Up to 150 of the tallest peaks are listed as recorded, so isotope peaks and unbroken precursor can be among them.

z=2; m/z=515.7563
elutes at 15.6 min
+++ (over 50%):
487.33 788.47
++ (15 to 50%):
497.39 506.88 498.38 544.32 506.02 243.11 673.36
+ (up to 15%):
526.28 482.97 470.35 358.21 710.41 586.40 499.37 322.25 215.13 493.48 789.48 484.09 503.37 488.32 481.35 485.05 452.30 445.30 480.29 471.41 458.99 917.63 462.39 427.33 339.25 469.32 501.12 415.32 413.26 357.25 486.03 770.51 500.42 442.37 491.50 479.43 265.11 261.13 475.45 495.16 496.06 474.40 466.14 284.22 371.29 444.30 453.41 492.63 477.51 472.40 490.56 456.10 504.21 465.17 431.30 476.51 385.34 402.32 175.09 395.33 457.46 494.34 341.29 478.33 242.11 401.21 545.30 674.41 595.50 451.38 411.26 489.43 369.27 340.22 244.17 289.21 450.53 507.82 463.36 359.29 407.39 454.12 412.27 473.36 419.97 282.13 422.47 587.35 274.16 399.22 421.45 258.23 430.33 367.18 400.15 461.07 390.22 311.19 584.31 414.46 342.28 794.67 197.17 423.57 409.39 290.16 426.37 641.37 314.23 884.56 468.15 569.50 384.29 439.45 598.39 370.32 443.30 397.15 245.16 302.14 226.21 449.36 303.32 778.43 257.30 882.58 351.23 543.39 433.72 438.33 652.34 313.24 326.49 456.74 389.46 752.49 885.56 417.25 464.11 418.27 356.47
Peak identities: y2 +NK at 261.13, y4 +PE at 487.33, y5 +V at 586.40, y6 +S at 673.36, y7 +D at 788.47, b2 +LQ[Deamidated] at 243.11, b3 +D at 358.21, b4 +S at 445.30, b5 +V at 544.32, y4-H2O at 469.32, y4-NH3 at 470.35, b4-H2O at 427.33, b5-H2O at 526.28, a2 at 215.13, p-H2O(2+) at 506.88, b3 isotope at 359.29, y4-NH3 isotope at 471.41, y4 isotope at 488.32, b5 isotope at 545.30, y5 isotope at 587.35, y6 isotope at 674.41, y7 isotope at 789.48
Possible peptides:
#1 LQ[Deamidated]DSVPENK - confident
Modified residues: deamidation on Q2; Molecular formula: C43H71N11O18; Share of listed intensity explained: 49%; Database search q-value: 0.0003; Organism: Homo sapiens; Residues the ladder does not order: L1-Q2, P6-E7, N8-K9

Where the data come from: Species of origin: Homo sapiens. Digested with trypsin. Fragments were measured at unit resolution, so match them within 0.5 m/z.